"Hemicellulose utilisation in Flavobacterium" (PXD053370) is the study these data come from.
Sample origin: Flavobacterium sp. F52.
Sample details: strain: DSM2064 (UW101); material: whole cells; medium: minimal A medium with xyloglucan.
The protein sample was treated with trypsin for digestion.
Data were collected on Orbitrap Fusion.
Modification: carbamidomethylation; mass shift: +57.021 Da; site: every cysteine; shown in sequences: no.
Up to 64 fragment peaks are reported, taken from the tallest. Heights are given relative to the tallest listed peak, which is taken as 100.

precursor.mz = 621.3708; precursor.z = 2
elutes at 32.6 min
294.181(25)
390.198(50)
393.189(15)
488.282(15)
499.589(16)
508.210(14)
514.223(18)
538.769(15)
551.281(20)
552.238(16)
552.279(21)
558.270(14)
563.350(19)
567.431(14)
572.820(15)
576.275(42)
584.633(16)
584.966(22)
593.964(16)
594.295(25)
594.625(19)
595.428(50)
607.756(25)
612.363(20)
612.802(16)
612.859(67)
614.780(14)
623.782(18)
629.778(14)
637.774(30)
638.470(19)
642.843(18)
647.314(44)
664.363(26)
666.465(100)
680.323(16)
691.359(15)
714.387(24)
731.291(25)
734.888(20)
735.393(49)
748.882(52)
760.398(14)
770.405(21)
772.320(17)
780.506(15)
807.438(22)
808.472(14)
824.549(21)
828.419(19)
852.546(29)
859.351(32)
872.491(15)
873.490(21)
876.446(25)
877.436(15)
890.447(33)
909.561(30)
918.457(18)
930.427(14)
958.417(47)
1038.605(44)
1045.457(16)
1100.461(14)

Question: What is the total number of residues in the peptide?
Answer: 11 amino acid residues.

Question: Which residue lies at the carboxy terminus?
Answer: Lysine, K.

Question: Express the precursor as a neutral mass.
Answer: 1240.727 Da [(m/z − 1.00728) × 2].

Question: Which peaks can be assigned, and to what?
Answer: [(390.198, "y4+"), (558.270, "y5-H2O+"), (567.431, "a5+"), (576.275, "y5+"), (595.428, "b5+"), (612.363, "parent-H2O++"), (612.859, "parent-NH3++"), (638.470, "a6+"), (647.314, "y6+"), (666.465, "b6+"), (760.398, "y7+"), (824.549, "a7+"), (852.546, "b7+"), (873.490, "y8+"), (909.561, "b8+"), (1038.605, "b9+")]

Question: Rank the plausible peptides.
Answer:
1. RVILLAWGEGK [very strong]